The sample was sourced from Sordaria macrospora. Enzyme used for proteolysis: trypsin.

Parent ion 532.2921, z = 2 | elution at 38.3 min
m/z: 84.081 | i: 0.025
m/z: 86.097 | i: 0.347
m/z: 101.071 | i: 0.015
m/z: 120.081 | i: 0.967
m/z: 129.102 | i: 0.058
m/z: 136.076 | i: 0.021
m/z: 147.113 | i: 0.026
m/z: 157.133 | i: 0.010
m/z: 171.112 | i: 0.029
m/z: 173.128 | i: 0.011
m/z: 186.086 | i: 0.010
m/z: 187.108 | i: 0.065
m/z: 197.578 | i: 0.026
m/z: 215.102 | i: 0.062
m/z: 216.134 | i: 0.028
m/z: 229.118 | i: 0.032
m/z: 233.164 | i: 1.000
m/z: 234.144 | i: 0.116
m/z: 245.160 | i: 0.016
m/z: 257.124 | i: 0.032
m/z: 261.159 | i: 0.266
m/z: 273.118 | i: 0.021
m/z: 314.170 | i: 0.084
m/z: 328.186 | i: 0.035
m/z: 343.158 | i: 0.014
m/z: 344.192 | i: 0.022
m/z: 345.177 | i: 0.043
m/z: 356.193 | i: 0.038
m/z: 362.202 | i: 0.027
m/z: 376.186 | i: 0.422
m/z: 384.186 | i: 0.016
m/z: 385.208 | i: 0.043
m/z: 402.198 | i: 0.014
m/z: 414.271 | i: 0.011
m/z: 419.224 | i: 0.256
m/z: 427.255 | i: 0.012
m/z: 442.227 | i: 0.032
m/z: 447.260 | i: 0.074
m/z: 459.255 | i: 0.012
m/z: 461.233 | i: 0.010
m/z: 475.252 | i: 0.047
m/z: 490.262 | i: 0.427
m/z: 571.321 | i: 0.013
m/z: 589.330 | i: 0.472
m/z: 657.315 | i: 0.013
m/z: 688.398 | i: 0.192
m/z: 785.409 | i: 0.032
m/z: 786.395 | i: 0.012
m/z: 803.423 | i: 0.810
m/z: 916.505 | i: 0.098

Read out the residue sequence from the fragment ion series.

The precursor's neutral mass is 1062.570 Da, given m/z 532.2921 and charge 2+.

y ions: C-terminus first, starting mass water plus a proton (19.018):
y1 147.113: +128.095 = K
y2 234.144: +87.031 = S
y3 362.202: +128.058 = Q
y4 419.224: +57.022 = G
y5 490.262: +71.038 = A
y6 589.330: +99.068 = V
y7 688.398: +99.068 = V
y8 803.423: +115.025 = D
y9 916.505: +113.082 = L/I
End of the y ladder to MH+: 147.07 = F

b ladder (N-terminus first), start = proton (1.007):
b2 261.159: +260.152 = tentatively F + L/I, order unknown
b3 376.186: +115.027 = D
b4 475.252: +99.066 = V

Matched peptide: FLDVVAGQSK. Calculated mass: 1062.571 Da. These steps cannot tell L from I.

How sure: confident
Fragment annotation: a2 at 233.164, imm F at 120.081, y8 at 803.423, y6 at 589.330, y5 at 490.262, b3 at 376.186, imm L/I at 86.097, b2 at 261.159, y4 at 419.224, y7 at 688.398, y2 at 234.144, y9 at 916.505, int(DVV) at 314.170, a4 at 447.260, int(DV-CO) at 187.108, int(DV) at 215.102, y1-H2O at 129.102, b4 at 475.252, int(DVVA) at 385.208, y3-NH3 at 345.177, int(VAGQ) at 356.193, int(LDV) at 328.186, int(AGQ) at 257.124, int(LD) at 229.118, y8-H2O at 785.409, int(VA) at 171.112, y2-H2O at 216.134, y3 at 362.202, y1 at 147.113, imm K-NH3 at 84.081, y3-H2O at 344.192, int(GQS) at 273.118, imm Q at 101.071, y4-NH3 at 402.198, y6-H2O at 571.321, y8-NH3 at 786.395, int(LDVV) at 427.255, int(GQ) at 186.086